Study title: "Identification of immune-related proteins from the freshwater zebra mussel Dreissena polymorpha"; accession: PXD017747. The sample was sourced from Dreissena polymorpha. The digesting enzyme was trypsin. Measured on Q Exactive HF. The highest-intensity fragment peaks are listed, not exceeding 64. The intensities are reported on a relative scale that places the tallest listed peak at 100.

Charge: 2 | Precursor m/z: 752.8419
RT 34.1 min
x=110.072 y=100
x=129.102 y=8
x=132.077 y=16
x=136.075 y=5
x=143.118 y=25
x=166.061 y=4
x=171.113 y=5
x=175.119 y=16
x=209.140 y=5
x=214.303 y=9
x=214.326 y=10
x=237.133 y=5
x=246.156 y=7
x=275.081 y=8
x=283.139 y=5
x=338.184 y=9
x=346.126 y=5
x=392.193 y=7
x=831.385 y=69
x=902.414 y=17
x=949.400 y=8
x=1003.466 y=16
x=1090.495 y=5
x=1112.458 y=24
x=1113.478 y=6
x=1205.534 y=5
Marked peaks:
y1+ +R	175.119
y2+ +A	246.156
y7+	831.385
y8+ +A	902.414
y9+ +T	1003.466
y10+ +S	1090.495
y11+ +D	1205.534
b2+ +GL	171.113
b11-H2O+	1112.458
a2+	143.118
Interpretation: GLEDSTAPETEEAR
Confidence in the match: very high
Mods: none
Theoretical neutral mass: 1503.6689 Da
Backbone bonds with an ion: 8 of 13
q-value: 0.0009
Protein: N-alpha-acetyltransferase 15, NatA auxiliary subunit (DPMN_159697, A0A9D4IN35)
Protein's organism: Dreissena polymorpha